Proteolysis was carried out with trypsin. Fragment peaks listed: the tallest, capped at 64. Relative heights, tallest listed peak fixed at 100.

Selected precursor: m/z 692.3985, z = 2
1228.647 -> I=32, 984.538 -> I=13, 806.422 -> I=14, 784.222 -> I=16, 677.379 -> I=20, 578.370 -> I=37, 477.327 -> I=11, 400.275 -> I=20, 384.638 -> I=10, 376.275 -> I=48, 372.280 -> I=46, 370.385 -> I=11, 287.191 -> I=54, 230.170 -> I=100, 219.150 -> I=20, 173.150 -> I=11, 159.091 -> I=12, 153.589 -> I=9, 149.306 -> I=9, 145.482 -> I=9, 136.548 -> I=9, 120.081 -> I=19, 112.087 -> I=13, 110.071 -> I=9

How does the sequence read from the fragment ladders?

For precursor m/z 692.3985 and charge 2+: neutral mass 1382.782 Da.

y ions: C-terminus first, starting mass water plus a proton (19.018):
y1 376.275: +357.257 = K(+229.16)
y2 477.327: +101.052 = T
y3 578.370: +101.043 = T
Going from the last y ion to the whole peptide (MH+): 805.42 = a gap (residues unknown)

With a proton (1.007) as the starting point, the b ladder from the N-terminus reads:
b1 287.191: +286.184 = G with the terminal +229.16
b2 400.275: +113.084 = L/I
b4 677.379: +277.104 = a gap, perhaps N + Y
b5 806.422: +129.043 = E
From the final b ion to the full peptide (MH+, water subtracted): 559.36 = a gap (residues unknown)

Together the steps give [TMT6plex]-GL[277.104]ETTK[TMT6plex], with each open stretch written as its mass. L is written for L/I.

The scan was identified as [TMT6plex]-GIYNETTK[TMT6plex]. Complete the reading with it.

277.104 = YN (calculated 277.106)
Peptide mass: 1382.781 Da (calculated).

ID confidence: confident
Ion assignments: whole tag = 230.170, b1 = 287.191, a2 = 372.280, y1 = 376.275, b2 = 400.275, y2 = 477.327, y3 = 578.370, b4 = 677.379, b5 = 806.422